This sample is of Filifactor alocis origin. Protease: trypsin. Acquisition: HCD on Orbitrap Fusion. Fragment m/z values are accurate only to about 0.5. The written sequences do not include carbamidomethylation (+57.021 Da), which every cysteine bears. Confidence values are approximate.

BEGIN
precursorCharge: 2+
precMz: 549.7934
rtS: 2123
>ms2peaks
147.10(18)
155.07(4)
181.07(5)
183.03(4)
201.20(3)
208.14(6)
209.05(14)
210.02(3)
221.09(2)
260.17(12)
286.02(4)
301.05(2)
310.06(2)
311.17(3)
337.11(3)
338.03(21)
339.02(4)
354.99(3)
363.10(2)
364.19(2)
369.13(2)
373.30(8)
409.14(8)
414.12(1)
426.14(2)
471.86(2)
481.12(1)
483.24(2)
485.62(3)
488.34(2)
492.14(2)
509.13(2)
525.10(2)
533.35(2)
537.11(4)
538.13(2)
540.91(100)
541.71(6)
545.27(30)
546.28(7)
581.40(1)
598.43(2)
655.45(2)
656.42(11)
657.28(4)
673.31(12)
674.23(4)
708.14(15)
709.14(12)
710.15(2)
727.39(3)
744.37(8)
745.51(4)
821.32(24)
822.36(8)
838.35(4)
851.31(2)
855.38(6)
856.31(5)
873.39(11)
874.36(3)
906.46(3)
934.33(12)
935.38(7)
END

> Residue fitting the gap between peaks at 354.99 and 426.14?
That is a gap of 71.15, so it matches alanine (A) (residue mass 71.04).

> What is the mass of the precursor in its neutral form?
Neutral mass: 1097.572 Da; formula: (m/z − 1.00728) × 2.

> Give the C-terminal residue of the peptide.
K, that is, lysine.

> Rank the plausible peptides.
QPEAQGDIIK
Confidence: very strong

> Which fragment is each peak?
147.10 -> y1; 260.17 -> y2; 373.30 -> y3; 488.34 -> y4; 545.27 -> y5; 673.31 -> y6; 744.37 -> y7; 873.39 -> y8; 354.99 -> b3; 426.14 -> b4; 727.39 -> y7-NH3; 855.38 -> y8-H2O; 208.14 -> b2-H2O; 209.05 -> b2-NH3; 338.03 -> b3-NH3; 409.14 -> b4-NH3; 537.11 -> b5-NH3; 708.14 -> b7-H2O; 821.32 -> b8-H2O; 934.33 -> b9-H2O; 540.91 -> parent-H2O(2+); 546.28 -> y5 iso1; 674.23 -> y6 iso1; 745.51 -> y7 iso1; 874.36 -> y8 iso1

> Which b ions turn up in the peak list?
b3 and b4.

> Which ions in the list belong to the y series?
y1, y2, y3, y4, y5, y6, y7 and y8.

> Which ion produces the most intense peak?
The peak at m/z 540.91 is parent-H2O(2+): the whole peptide after loss of water.